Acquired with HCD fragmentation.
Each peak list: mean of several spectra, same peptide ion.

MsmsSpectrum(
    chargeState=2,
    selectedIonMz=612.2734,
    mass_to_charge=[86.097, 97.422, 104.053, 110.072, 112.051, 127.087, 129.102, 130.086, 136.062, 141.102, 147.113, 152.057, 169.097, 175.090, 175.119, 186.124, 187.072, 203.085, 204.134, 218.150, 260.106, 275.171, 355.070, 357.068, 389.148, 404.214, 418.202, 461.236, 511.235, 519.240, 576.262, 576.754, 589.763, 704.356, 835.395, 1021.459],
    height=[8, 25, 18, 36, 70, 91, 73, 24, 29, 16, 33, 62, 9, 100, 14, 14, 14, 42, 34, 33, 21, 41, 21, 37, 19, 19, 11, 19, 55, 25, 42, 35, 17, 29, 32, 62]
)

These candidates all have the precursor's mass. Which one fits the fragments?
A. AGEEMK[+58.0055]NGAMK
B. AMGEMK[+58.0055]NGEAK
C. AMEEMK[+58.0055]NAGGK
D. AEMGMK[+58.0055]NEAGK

Chosen: B (AMGEMK[+58.0055]NGEAK). Match counts for b and y ions: 2 for A, 12 for B, 6 for C and 9 for D.

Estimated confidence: 99%
What each peak is: y1 (147.113), y2 (218.150), y4 (404.214), y6 (704.356), y7 (835.395), y7^2 (418.202), y9 (1021.459), y9^2 (511.235), y10^2 (576.754), b2 (203.085), b3 (260.106), b4 (389.148), y1-H2O (129.102), y1-NH3 (130.086), a2 (175.090), GE internal (187.072), M immonium (104.053)